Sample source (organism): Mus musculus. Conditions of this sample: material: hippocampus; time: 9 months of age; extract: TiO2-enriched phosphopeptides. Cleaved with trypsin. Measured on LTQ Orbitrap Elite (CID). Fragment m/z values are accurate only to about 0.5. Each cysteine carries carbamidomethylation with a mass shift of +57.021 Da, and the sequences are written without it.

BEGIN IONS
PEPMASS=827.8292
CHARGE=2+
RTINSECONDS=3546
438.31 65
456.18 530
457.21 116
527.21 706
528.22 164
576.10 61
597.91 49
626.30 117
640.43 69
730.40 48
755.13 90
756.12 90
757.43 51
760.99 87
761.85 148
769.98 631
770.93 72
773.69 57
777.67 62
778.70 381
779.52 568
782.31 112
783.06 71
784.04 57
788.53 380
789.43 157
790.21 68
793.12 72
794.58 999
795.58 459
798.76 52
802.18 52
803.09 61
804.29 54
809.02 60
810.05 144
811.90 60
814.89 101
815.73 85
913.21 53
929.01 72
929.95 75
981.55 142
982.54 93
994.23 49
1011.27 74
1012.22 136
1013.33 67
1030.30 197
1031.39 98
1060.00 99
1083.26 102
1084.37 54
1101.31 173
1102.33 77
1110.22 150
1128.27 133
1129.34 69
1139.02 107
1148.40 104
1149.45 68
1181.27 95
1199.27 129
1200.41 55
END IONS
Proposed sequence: EMDMS[Phospho]PEEVAPSPR (confidence 0.99)
Modified residues: phosphorylation on S5
Molecular formula: C64H104N17O28PS2
Calculated mass: 1653.6416 Da
Precursor error: +1.4 ppm
Bond coverage: 5 of 13
Protein match: E3 ubiquitin-protein ligase TRIM32 (Trim32, Q8CH72)
Precursor neutral mass: 1653.644 Da
Fragment annotation:
456.18: y4+
457.21: y4+ 13C
527.21: y5+
528.22: y5+ 13C
576.10: b5-H3PO4+
626.30: y6+
778.70: parent-H3PO4++
802.18: b7-H3PO4+
981.55: y9+
982.54: y9+ 13C
1011.27: b8-H2O+
1030.30: b9-H3PO4+
1031.39: b9-H3PO4+ 13C
1101.31: b10-H3PO4+
1102.33: b10-H3PO4+ 13C
1110.22: b9-H2O+
1128.27: b9+
1129.34: b9+ 13C
1148.40: y10+
1149.45: y10+ 13C
1181.27: b10-H2O+
1199.27: b10+
1200.41: b10+ 13C